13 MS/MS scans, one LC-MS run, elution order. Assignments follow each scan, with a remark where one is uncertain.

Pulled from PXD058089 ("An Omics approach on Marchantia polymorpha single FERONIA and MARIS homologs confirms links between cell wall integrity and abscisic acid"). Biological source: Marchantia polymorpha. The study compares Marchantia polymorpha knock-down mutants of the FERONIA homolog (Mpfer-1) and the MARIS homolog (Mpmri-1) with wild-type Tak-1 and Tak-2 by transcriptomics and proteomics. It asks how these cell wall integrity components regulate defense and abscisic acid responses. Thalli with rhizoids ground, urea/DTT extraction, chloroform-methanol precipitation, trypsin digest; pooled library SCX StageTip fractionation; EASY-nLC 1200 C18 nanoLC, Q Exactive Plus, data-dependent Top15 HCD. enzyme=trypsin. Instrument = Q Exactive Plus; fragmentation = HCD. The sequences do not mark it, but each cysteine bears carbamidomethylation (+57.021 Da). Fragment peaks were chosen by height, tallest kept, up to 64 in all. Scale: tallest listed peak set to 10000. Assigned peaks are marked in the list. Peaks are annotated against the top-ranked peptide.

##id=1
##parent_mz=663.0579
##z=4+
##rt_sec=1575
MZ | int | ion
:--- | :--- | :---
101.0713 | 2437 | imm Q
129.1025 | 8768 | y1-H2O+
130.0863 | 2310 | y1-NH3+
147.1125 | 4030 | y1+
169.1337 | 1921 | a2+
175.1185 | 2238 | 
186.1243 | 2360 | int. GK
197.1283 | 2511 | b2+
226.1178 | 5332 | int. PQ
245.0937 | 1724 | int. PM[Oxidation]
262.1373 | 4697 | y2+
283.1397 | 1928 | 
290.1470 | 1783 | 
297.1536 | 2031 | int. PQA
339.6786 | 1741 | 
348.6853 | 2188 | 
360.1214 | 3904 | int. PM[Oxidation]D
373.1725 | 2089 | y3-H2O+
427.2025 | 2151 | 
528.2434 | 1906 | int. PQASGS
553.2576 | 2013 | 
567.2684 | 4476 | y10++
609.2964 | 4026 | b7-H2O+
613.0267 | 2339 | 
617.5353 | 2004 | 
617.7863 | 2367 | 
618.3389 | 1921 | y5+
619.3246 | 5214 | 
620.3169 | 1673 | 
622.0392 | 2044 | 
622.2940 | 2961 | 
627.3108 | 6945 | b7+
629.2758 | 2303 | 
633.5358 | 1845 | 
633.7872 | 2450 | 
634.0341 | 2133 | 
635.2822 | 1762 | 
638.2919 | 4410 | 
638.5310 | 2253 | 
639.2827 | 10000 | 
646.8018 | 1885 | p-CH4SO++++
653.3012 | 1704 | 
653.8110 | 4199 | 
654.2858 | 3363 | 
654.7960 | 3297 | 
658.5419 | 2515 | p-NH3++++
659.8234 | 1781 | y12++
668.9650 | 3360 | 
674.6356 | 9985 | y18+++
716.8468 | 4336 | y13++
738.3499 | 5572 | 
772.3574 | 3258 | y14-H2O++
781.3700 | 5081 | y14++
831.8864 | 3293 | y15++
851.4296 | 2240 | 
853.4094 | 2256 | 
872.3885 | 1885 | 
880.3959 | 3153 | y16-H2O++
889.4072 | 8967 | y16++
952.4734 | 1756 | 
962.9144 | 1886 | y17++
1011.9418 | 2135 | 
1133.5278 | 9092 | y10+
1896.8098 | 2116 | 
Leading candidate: VPQASGSPM[Oxidation]DTENGKPESSDKVEDK picked at isotope +1 98%
Molecular formula: C107H174N30O46S | Calculated monoisotopic mass: 2647.1919 Da | Share of listed intensity explained: 56% | Stretches of unproven order: V1-P2, Q3-S7, G14-K15, P16-D20, K21-E23

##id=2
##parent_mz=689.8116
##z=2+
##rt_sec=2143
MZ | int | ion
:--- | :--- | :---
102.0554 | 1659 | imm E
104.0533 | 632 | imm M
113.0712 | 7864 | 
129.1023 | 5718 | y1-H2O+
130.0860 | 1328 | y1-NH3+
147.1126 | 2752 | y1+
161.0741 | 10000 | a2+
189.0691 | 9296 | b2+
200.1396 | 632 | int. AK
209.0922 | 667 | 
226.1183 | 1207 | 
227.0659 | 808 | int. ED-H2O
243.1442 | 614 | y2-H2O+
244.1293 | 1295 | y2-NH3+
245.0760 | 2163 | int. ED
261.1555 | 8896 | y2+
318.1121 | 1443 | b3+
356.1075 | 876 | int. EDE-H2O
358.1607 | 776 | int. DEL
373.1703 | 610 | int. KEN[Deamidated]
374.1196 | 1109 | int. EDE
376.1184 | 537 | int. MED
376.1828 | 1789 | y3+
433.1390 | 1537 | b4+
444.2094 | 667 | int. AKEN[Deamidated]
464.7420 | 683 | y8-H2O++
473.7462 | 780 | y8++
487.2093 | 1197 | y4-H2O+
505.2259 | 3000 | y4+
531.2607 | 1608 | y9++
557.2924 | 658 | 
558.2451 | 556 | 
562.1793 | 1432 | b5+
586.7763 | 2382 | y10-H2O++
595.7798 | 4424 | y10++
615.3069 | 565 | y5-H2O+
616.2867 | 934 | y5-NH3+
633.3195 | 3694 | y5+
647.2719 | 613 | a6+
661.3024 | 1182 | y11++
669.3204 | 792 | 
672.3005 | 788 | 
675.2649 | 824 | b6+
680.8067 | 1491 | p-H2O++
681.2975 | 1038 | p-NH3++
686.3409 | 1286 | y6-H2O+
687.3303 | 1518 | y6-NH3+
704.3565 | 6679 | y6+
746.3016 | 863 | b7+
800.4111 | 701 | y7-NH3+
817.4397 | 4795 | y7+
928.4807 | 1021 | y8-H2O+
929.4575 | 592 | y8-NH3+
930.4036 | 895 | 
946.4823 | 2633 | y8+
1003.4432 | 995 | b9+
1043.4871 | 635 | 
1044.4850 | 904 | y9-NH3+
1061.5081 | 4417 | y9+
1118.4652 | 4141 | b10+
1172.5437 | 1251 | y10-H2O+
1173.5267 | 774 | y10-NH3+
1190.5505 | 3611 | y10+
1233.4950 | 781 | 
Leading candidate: GMEDELAKEN[Deamidated]NK 99%
Molecular formula: C55H91N15O24S | Calculated monoisotopic mass: 1377.6082 Da | Share of listed intensity explained: 89% | Stretches of unproven order: none

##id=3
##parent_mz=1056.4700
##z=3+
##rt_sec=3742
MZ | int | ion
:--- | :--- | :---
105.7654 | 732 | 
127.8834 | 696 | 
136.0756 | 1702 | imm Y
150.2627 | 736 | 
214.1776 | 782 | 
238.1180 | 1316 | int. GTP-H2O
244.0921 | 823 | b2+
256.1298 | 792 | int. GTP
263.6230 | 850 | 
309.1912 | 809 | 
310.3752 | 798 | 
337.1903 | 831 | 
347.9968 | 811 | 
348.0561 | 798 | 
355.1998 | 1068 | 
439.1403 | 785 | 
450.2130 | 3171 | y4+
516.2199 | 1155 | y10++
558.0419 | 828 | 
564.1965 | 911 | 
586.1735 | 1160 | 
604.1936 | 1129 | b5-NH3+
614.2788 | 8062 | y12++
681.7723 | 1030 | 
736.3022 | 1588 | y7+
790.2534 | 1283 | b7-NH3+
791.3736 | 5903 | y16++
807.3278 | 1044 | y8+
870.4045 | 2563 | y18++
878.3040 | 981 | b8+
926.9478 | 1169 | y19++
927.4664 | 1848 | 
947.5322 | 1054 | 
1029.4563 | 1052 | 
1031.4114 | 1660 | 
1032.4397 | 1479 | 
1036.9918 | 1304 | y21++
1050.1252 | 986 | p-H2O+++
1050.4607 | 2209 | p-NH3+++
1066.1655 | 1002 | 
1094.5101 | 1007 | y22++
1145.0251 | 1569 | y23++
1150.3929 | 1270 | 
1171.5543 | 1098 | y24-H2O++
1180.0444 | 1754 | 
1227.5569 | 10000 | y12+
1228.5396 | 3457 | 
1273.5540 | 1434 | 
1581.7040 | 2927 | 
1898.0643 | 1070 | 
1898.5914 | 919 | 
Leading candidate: QDTEM[Oxidation]GEATN[Deamidated]GYIGTPGTVPVSHAGNDSGMR picked at isotope +1 50% or QDTEM[Oxidation]GEATNGYIGTPGTVPVSHAGNDSGMR picked at isotope +2 35%
The 1 Da shift has two readings: isotope or deamidation.

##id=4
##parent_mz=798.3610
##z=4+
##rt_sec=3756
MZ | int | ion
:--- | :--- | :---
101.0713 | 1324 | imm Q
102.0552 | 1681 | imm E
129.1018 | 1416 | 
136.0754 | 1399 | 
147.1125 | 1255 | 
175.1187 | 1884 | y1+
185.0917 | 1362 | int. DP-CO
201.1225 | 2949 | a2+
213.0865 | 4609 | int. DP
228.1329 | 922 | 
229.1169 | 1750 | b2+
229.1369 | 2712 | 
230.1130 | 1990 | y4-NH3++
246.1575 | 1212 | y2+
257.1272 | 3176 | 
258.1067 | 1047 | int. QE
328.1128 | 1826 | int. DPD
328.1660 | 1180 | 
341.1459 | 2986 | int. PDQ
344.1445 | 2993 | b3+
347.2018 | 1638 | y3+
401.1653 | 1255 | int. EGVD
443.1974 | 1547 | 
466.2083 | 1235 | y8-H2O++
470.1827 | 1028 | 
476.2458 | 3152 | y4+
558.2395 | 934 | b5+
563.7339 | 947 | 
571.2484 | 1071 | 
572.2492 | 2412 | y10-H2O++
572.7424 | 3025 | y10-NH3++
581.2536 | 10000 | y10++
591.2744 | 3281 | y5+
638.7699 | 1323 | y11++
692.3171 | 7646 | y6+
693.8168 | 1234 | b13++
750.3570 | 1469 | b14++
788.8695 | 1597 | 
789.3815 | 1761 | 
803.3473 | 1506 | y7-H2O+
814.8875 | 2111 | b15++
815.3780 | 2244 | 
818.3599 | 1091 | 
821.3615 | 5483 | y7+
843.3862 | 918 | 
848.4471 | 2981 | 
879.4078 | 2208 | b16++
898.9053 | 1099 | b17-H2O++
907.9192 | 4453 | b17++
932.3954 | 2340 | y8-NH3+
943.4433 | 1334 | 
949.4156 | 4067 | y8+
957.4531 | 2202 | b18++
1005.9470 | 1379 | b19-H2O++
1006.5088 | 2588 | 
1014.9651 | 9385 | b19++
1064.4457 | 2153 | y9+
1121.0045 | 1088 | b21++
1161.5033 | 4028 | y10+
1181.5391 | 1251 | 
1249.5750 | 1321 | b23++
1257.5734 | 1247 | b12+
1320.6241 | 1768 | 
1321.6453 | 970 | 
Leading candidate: VEDVDKGKGEAEELEEGVDPDQETDETAR picked at isotope +1 99%
Molecular formula: C129H205N35O59 | Calculated monoisotopic mass: 3188.4117 Da | Share of listed intensity explained: 76% | Stretches of unproven order: V1-E2, V4-D5, K6-E12

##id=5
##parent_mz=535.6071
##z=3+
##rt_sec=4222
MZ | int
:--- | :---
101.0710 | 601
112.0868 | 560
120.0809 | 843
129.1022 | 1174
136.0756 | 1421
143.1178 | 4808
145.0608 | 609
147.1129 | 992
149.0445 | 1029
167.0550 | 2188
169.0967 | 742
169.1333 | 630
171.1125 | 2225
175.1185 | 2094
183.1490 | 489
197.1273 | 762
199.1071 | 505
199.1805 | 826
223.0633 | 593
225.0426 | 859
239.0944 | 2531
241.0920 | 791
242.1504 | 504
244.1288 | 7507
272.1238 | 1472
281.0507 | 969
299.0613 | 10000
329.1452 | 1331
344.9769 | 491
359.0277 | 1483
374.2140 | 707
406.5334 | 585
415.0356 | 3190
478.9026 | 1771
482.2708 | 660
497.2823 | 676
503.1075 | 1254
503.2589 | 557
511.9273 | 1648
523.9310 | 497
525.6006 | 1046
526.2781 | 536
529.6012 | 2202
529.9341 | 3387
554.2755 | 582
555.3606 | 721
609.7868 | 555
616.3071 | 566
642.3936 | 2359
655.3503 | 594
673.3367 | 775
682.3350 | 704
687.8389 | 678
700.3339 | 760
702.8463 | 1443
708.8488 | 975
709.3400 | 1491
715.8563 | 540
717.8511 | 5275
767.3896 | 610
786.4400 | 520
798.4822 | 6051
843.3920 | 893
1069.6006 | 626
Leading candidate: not identified

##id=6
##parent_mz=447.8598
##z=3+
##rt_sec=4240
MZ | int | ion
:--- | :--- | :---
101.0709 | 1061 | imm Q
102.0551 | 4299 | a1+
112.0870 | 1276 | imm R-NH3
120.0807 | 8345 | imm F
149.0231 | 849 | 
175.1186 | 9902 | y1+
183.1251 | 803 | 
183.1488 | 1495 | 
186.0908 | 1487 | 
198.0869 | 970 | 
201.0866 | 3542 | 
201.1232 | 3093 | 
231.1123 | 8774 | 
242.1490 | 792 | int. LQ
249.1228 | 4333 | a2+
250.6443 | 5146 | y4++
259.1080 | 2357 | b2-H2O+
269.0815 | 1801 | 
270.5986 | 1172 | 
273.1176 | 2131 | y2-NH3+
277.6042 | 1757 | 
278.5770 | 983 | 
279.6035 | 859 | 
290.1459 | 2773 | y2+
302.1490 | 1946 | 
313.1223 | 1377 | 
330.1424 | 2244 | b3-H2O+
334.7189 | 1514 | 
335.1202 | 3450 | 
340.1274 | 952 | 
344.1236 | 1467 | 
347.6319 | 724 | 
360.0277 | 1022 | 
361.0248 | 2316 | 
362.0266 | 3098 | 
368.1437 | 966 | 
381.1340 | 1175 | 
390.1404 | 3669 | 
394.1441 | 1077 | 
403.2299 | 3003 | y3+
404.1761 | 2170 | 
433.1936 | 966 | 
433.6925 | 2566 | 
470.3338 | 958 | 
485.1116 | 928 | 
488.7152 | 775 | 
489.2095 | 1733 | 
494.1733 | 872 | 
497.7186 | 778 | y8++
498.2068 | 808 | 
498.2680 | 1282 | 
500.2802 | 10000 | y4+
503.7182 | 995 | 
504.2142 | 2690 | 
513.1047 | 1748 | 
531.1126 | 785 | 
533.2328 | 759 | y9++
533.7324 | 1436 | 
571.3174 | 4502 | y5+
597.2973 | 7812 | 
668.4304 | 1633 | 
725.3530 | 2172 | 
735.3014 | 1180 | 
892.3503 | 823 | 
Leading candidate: EFAELQAPIDR + an iron(III) ion in place of three protons (+52.911 Da) (site open) 90%

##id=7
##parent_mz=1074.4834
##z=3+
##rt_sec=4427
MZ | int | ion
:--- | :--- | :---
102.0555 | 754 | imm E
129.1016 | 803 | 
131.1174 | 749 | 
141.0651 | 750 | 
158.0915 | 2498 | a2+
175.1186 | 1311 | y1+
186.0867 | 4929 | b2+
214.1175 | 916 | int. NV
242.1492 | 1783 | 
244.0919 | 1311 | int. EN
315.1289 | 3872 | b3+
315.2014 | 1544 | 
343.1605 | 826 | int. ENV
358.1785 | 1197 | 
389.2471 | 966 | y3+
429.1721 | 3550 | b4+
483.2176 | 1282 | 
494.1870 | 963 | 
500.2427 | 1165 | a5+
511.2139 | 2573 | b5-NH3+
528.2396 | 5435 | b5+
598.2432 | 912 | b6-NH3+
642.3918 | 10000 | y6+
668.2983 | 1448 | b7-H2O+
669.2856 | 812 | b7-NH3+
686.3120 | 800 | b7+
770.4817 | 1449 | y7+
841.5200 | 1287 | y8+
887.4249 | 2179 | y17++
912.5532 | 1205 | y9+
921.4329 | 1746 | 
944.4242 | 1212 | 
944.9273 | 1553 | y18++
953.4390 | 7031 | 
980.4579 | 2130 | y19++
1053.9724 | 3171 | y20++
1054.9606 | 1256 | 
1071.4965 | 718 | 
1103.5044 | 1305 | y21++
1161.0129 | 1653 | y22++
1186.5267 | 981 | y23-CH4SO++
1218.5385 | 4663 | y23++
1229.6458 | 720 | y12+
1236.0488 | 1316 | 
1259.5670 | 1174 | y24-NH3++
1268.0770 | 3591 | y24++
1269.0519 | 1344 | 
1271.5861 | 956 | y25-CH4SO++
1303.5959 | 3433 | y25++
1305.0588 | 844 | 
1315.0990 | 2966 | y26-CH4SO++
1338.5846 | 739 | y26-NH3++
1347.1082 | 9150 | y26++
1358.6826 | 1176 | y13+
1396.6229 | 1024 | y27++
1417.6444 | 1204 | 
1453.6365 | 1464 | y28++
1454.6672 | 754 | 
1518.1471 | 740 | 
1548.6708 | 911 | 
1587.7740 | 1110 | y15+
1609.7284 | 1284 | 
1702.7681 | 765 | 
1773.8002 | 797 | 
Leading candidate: NAENVSAVDDVM[Oxidation]ADADNDEGMEAAKPGVTIR picked at isotope +1 99%
Molecular formula: C129H210N38O54S2 | Calculated monoisotopic mass: 3219.4296 Da | Share of listed intensity explained: 75% | Stretches of unproven order: N1-A2, A15-D16, N17-D18, G20-E22, P26-V28, T29-I30

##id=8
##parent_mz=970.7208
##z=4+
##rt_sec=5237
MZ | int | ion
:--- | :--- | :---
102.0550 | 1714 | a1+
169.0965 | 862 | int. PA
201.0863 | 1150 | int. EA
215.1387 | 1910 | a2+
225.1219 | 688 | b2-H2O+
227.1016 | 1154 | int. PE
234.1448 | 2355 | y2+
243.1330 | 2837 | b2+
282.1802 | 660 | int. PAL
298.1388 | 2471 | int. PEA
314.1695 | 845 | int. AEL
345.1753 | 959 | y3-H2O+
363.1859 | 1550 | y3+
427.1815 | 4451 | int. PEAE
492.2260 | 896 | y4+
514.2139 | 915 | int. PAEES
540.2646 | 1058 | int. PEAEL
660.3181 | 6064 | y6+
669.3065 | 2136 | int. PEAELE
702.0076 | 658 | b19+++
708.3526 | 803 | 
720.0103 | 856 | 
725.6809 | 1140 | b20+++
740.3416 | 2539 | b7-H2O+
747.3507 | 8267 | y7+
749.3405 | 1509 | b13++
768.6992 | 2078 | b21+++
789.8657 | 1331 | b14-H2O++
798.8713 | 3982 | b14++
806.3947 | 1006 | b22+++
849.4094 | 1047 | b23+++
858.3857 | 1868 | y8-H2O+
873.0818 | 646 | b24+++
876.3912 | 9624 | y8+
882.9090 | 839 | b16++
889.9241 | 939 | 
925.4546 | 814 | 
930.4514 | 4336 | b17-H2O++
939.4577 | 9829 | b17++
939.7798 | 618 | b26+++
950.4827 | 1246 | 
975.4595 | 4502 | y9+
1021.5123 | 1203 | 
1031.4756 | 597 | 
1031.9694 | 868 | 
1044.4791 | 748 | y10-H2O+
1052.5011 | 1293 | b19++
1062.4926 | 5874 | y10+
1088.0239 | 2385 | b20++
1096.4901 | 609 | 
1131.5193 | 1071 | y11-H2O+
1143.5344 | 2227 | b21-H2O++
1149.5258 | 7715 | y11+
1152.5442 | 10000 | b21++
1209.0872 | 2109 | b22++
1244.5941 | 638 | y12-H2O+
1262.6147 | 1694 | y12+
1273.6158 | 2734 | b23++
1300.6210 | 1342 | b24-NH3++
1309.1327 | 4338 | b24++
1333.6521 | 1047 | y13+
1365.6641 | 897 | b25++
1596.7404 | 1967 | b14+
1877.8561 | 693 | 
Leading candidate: ELTADEVHSEEKEVPALPEAELEALSSVESPAEESK picked at isotope +1 99%
Molecular formula: C165H264N40O67 | Calculated monoisotopic mass: 3877.8480 Da | Share of listed intensity explained: 94% | Stretches of unproven order: E1-L2, T3-E13, P15-A16, P18-E19, P31-A32, S35-K36

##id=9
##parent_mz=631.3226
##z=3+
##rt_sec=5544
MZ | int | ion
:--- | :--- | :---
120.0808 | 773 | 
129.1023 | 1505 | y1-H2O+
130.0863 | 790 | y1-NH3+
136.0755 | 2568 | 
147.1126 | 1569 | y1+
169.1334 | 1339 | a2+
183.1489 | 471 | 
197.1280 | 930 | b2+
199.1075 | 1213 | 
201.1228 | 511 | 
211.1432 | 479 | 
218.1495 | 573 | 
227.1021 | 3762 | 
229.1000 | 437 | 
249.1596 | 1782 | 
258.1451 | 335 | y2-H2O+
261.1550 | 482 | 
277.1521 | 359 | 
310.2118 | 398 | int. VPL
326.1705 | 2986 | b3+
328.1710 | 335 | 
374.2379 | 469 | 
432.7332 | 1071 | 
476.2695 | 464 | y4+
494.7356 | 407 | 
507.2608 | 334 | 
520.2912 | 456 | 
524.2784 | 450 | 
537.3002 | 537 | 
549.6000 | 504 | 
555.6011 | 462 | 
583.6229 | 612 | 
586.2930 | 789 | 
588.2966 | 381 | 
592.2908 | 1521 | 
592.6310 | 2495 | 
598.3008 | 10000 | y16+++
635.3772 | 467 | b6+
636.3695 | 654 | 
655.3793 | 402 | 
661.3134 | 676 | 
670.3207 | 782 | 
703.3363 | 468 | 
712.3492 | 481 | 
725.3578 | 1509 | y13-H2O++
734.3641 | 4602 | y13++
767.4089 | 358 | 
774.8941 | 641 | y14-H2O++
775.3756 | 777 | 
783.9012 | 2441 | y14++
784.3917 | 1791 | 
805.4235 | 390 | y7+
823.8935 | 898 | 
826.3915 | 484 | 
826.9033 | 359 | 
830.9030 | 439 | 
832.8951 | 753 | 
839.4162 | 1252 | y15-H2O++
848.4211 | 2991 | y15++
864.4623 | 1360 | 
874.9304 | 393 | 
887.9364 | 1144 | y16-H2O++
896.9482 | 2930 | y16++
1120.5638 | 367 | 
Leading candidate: VPEVPLVLSDTVESIEK plus a calcium ion in place of two protons (+37.947 Da), site not determined 90%

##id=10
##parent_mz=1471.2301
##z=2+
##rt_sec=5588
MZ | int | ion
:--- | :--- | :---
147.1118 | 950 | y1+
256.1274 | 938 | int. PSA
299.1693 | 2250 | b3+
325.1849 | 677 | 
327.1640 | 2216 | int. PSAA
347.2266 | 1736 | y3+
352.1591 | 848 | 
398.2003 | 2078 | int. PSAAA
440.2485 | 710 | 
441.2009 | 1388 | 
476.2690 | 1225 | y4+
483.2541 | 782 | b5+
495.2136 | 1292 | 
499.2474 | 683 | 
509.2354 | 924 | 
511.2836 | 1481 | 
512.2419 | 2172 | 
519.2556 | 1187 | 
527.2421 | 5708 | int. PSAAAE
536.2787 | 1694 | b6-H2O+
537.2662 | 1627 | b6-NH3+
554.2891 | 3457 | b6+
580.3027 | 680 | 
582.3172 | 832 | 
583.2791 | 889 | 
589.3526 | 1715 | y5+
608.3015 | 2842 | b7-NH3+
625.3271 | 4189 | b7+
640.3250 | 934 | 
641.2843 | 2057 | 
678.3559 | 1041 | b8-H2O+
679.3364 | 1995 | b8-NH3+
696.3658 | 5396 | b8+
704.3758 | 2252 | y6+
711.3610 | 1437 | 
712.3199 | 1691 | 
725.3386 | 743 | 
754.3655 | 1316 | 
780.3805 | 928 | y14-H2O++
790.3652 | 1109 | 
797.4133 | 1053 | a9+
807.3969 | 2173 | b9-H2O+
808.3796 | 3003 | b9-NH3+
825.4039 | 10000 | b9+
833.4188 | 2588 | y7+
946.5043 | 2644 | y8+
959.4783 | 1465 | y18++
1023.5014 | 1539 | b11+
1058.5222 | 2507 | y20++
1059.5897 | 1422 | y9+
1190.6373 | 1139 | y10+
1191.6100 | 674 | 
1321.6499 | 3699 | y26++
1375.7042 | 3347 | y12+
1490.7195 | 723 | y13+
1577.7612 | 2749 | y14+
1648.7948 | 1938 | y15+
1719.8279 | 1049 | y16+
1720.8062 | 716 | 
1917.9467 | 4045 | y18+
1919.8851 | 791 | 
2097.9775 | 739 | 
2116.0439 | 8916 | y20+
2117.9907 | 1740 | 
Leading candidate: LANPSAAAEPTPTAASDGQMLLEDLETVK picked at isotope +1 99%
Molecular formula: C125H206N32O47S | Calculated monoisotopic mass: 2939.4434 Da | Share of listed intensity explained: 78% | Stretches of unproven order: L1-N3, P4-S5, P10-T11, P12-T13, G18-Q19, T27-V28

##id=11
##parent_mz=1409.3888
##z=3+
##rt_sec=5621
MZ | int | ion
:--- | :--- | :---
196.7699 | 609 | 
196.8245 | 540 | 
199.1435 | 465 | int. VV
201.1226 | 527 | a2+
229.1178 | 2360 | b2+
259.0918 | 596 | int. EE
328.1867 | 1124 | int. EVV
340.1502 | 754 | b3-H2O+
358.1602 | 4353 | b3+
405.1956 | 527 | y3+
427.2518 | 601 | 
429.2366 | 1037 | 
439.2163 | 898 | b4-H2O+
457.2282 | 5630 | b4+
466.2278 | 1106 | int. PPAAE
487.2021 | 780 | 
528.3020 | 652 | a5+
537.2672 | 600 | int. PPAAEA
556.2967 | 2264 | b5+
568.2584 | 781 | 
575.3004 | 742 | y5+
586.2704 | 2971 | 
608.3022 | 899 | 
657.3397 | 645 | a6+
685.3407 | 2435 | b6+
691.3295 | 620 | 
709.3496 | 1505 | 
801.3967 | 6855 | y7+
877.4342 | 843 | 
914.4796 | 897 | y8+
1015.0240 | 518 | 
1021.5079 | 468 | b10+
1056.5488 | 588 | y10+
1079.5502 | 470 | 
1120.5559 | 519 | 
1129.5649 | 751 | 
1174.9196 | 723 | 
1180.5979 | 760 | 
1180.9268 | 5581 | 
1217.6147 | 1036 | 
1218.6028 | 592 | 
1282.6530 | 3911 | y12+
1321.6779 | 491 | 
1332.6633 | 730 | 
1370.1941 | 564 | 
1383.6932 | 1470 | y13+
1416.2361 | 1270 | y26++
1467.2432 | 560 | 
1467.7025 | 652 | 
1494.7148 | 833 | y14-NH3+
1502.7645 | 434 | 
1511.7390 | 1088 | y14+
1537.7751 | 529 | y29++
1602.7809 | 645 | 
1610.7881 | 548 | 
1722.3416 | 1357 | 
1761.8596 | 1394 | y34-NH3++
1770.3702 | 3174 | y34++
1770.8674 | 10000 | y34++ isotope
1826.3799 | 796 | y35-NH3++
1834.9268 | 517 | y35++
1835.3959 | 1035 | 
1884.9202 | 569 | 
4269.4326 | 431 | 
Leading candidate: VEEVVEPPAAEAATPAPVEEKVEELVQTPEAAIPEAVEEK picked at isotope +2 70% or VEEVVEPPAAEAATPAPVEEKVEELVQ[Deamidated]TPEAAIPEAVEEK picked at isotope +1 20%
The 1 Da shift has two readings: isotope or deamidation.

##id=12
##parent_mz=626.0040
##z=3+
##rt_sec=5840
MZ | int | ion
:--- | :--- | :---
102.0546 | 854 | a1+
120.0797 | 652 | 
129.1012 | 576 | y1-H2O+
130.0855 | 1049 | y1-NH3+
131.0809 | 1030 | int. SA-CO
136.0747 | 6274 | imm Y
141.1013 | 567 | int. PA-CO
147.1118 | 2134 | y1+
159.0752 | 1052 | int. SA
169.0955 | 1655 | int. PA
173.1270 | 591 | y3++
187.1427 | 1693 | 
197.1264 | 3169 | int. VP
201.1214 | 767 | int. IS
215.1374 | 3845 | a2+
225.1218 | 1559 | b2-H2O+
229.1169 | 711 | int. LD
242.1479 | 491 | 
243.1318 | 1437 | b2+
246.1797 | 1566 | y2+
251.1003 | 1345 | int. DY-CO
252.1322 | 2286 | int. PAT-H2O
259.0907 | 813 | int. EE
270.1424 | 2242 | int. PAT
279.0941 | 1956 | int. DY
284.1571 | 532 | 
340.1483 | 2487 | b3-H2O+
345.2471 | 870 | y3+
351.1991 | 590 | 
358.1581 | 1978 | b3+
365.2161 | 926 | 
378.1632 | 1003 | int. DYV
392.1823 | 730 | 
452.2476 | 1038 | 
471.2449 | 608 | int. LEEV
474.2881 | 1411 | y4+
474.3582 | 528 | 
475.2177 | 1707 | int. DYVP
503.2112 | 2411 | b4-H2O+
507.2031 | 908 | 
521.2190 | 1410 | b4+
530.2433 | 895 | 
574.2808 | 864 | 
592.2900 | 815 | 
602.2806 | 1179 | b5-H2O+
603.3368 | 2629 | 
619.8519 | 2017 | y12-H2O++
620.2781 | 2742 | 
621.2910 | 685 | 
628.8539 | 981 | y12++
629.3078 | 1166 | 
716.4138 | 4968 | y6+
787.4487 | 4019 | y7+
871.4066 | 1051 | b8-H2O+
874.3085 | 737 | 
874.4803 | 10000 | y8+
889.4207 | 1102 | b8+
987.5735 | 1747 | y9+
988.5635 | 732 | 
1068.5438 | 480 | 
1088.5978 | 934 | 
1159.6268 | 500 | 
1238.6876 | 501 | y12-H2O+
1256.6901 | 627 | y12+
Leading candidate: Q[Deamidated]LDYVPATISALEEVVK 99%
Molecular formula: C85H138N18O29 | Calculated monoisotopic mass: 1874.9877 Da | Share of listed intensity explained: 79% | Stretches of unproven order: Q1-L2, P6-T8, L12-E13

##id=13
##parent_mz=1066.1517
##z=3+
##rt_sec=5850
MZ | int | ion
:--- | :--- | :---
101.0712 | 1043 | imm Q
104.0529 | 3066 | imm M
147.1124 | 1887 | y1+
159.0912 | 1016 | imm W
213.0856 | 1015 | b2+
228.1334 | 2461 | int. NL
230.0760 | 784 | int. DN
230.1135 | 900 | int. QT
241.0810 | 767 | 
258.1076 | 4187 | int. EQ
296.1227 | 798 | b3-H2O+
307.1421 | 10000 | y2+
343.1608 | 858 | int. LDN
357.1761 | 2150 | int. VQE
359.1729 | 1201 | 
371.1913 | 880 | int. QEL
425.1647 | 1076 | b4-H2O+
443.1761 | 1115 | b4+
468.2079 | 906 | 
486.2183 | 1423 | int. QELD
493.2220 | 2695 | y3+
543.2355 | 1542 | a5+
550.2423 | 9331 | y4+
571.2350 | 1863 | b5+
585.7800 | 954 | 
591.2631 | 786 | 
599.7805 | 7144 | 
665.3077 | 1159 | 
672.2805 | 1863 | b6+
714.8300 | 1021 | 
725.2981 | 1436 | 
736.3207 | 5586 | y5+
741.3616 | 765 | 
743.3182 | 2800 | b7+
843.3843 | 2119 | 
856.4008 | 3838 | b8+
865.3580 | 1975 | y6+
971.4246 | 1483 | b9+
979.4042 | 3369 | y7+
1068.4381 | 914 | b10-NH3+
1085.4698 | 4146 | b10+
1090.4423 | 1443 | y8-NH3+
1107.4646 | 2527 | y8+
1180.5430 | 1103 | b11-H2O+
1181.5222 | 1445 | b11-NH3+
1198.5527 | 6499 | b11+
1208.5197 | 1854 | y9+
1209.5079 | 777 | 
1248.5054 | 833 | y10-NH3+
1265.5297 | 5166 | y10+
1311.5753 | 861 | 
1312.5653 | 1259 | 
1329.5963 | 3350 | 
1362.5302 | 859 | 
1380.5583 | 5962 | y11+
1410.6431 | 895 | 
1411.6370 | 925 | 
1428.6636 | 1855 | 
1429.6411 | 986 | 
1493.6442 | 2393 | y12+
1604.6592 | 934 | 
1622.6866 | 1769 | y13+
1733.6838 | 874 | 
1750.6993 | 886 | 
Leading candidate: DPTEQTALDNLM[Oxidation]VQELDGTQNEWGWCK picked at isotope +2 90%
Molecular formula: C135H204N36O50S2 | Calculated monoisotopic mass: 3193.3968 Da | Share of listed intensity explained: 77% | Stretches of unproven order: D1-P2, T3-E4, M12-Q14